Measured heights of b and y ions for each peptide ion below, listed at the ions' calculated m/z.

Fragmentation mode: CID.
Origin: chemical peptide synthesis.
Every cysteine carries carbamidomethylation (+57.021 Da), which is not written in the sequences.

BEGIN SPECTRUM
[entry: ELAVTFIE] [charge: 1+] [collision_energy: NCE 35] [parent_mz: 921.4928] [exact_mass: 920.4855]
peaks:
(261.145 10) (y2);
(408.213 10) (y3);
(413.239 40) (b4);
(509.261 170) (y4);
(514.287 110) (b5);
(608.329 80) (y5);
(661.356 649) (b6);
(679.366 40) (y6);
(774.440 999) (b7)
END SPECTRUM

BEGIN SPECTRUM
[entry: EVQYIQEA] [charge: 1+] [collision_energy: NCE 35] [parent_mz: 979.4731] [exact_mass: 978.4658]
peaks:
(347.156 30) (y3);
(357.177 60) (b3);
(460.240 40) (y4);
(520.240 210) (b4);
(623.304 70) (y5);
(633.324 639) (b5);
(751.362 100) (y6);
(761.383 290) (b6);
(890.425 999) (b7)
END SPECTRUM

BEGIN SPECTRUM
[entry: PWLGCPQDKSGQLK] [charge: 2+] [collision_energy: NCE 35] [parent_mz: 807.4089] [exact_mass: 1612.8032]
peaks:
(260.197 30) (y2);
(284.139 270) (b2);
(388.255 20) (y3);
(397.223 160) (b3);
(445.277 60) (y4);
(452.248 30) (y8++);
(454.245 60) (b4);
(500.775 90) (y9++);
(532.309 180) (y5);
(580.790 30) (y10++);
(585.274 20) (b10++);
(609.301 70) (y11++);
(613.785 80) (b11++);
(614.276 390) (b5);
(660.404 539) (y6);
(665.843 519) (y12++);
(677.814 80) (b12++);
(711.328 30) (b6);
(734.356 100) (b13++);
(758.882 240) (y13++);
(775.431 310) (y7);
(839.387 70) (b7);
(903.489 10) (y8);
(954.414 450) (b8);
(1000.542 999) (y9);
(1082.509 100) (b9);
(1160.573 200) (y10);
(1169.541 40) (b10);
(1217.594 669) (y11);
(1226.562 30) (b11);
(1330.678 340) (y12);
(1354.621 150) (b12);
(1467.705 60) (b13)
END SPECTRUM

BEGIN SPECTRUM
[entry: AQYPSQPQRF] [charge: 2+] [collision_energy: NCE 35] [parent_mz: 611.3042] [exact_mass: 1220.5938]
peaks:
(200.103 220) (b2);
(322.187 60) (y2);
(363.166 350) (b3);
(381.698 20) (y6++);
(430.225 50) (y7++);
(450.246 10) (y3);
(460.219 20) (b4);
(511.756 909) (y8++);
(528.765 380) (b9++);
(547.299 589) (y4);
(575.786 210) (y9++);
(675.357 290) (y5);
(762.389 50) (y6);
(772.362 10) (b7);
(859.442 999) (y7);
(900.421 40) (b8);
(1022.505 350) (y8);
(1056.522 10) (b9)
END SPECTRUM

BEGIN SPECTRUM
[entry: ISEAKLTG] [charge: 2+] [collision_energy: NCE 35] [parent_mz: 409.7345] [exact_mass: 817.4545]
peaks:
(177.087 30) (y2);
(201.123 420) (b2);
(290.171 20) (y3);
(309.676 10) (y6++);
(330.166 30) (b3);
(353.193 40) (y7++);
(372.219 210) (b7++);
(401.203 819) (b4);
(418.266 50) (y4);
(489.303 270) (y5);
(529.298 40) (b5);
(618.346 999) (y6);
(642.382 70) (b6);
(705.378 559) (y7);
(743.430 30) (b7)
END SPECTRUM

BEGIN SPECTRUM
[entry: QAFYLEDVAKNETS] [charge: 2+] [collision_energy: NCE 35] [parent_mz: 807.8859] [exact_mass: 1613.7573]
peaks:
(347.171 30) (b3);
(432.209 30) (y8++);
(450.183 30) (y4);
(496.730 20) (y9++);
(510.235 30) (b4);
(553.272 20) (y10++);
(578.278 200) (y5);
(583.298 20) (b10++);
(623.319 70) (b5);
(634.804 30) (y11++);
(640.320 60) (b11++);
(649.315 170) (y6);
(704.841 320) (b12++);
(708.338 90) (y12++);
(743.857 40) (y13++);
(748.384 80) (y7);
(752.361 160) (b6);
(755.365 999) (b13++);
(863.411 100) (y8);
(867.388 80) (b7);
(966.457 130) (b8);
(992.453 130) (y9);
(1037.494 180) (b9);
(1105.537 100) (y10);
(1165.589 100) (b10);
(1268.600 90) (y11);
(1279.632 30) (b11);
(1408.674 90) (b12);
(1415.669 40) (y12)
END SPECTRUM

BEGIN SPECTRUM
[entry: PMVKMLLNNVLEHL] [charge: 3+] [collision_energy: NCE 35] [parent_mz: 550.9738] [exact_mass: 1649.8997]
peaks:
(199.605 24) (y3++);
(229.101 141) (b2);
(269.161 141) (y2);
(328.169 118) (b3);
(350.698 35) (b6++);
(398.203 118) (y3);
(407.240 118) (b7++);
(419.725 176) (y7++);
(456.264 200) (b4);
(464.261 188) (b8++);
(476.267 153) (y8++);
(511.287 999) (y4);
(521.283 364) (b9++);
(532.809 447) (y9++);
(570.817 188) (b10++);
(587.304 47) (b5);
(598.329 35) (y10++);
(610.356 223) (y5);
(627.359 47) (b11++);
(662.376 153) (y11++);
(691.880 141) (b12++);
(700.388 118) (b6);
(711.911 870) (y12++);
(724.399 188) (y6);
(760.410 435) (b13++);
(777.431 423) (y13++);
(813.473 118) (b7);
(838.442 141) (y7);
(927.515 47) (b8);
(951.526 24) (y8);
(1041.558 35) (b9);
(1195.650 24) (y10)
END SPECTRUM

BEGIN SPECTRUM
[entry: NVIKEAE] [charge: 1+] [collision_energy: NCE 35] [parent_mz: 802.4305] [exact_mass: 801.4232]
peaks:
(327.203 500) (b3);
(348.140 10) (y3);
(455.298 120) (b4);
(476.235 549) (y4);
(584.340 999) (b5);
(589.319 490) (y5);
(655.377 989) (b6);
(688.388 30) (y6)
END SPECTRUM